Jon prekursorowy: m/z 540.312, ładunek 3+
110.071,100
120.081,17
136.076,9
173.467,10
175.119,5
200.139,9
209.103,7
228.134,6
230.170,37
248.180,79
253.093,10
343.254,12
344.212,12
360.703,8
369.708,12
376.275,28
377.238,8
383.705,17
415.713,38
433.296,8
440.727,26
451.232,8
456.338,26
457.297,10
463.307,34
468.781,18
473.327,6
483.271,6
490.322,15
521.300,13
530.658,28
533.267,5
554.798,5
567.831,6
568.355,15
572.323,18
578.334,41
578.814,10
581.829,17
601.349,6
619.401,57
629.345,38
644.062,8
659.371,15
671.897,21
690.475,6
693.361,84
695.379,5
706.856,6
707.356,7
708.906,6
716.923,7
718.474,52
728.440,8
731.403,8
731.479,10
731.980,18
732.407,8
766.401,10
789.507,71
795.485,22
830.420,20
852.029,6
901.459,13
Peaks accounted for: 110.071 H immonium, 136.076 Y immonium, 209.103 int(AH), 230.170 whole tag, 253.093 int(HD), 343.254 b1, 376.275 y1, 415.713 y5++, 451.232 y6++, 456.338 b2, 463.307 y2, 521.300 b7++, 578.334 y3, 578.814 b8++, 619.401 b3, 690.475 a4, 693.361 y4, 718.474 b4, 789.507 b5, 830.420 y5, 901.459 y6
Interpretation: (+229.16)-IIYVAHDDSK(+229.16) (prob. 99%)
Modifications: a TMT 6/10/11-plex tag on the N-terminus and a TMT 6/10/11-plex tag on K10; Elemental formula: C68[13C]8H121N15[15N]2O21; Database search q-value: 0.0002; Protein match: Proteasome subunit alpha type (CTHT_0059300, G0SD84); Location: 225-234

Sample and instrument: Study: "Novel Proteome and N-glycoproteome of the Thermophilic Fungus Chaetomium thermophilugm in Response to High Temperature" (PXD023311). Sample: Thermochaetoides thermophila. Recorded for this sample: strain: CGMCC 3.17990; material: mycelium; medium: CCM medium; time: 3 days growth; temperature: 30, 50 and 55 °C mixed in one TMT set; fraction: 15. Digestion of the proteins employed trypsin. Instrument: Q Exactive Plus, HCD.